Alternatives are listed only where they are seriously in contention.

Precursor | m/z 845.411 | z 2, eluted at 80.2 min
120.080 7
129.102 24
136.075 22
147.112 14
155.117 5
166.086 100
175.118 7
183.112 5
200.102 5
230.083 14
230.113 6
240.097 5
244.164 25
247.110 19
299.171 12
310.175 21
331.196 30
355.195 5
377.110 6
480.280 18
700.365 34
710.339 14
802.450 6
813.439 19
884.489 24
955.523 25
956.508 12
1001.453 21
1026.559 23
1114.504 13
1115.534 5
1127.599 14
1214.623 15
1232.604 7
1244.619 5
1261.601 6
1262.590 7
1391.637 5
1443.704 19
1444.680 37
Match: VM[Oxidation]NDSTAAALGYGIYK (99%)
Formula: C74H116N18O25S | Calculated monoisotopic mass: 1688.8080 Da | Share of listed intensity explained: 44% | Cleavages seen: 10 of 15 | Order taken from the database: V1-M2, N3-S5, G11-Y12, G13-I14
Explained peaks:
120.080 7 n/a
129.102 24 y(1)-H2O
136.075 22 immonium Y
147.112 14 y(1)
155.117 5 n/a
166.086 100 n/a
175.118 7 n/a
183.112 5 b(2)-CH4SO
200.102 5 n/a
230.083 14 n/a
230.113 6 n/a
240.097 5 n/a
244.164 25 n/a
247.110 19 b(2)
299.171 12 n/a
310.175 21 y(2)
331.196 30 n/a
355.195 5 n/a
377.110 6 internal M[Oxidation]ND
480.280 18 y(4)
700.365 34 y(6)
710.339 14 n/a
802.450 6 n/a
813.439 19 y(7)
884.489 24 y(8)
955.523 25 y(9)
956.508 12 n/a
1001.453 21 n/a
1026.559 23 y(10)
1114.504 13 n/a
1115.534 5 n/a
1127.599 14 y(11)
1214.623 15 n/a
1232.604 7 n/a
1244.619 5 n/a
1261.601 6 n/a
1262.590 7 n/a
1391.637 5 n/a
1443.704 19 y(14)
1444.680 37 n/a

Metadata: Organism of origin: Mytilus edulis. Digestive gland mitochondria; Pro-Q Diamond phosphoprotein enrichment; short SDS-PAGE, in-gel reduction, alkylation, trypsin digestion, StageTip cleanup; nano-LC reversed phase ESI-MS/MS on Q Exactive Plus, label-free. The sample: material: digestive gland mitochondria; extract: phosphoprotein enrichment; treatment: hypoxia-reoxygenation (10 min anoxia, 15 min reoxygenation). The protease used was trypsin.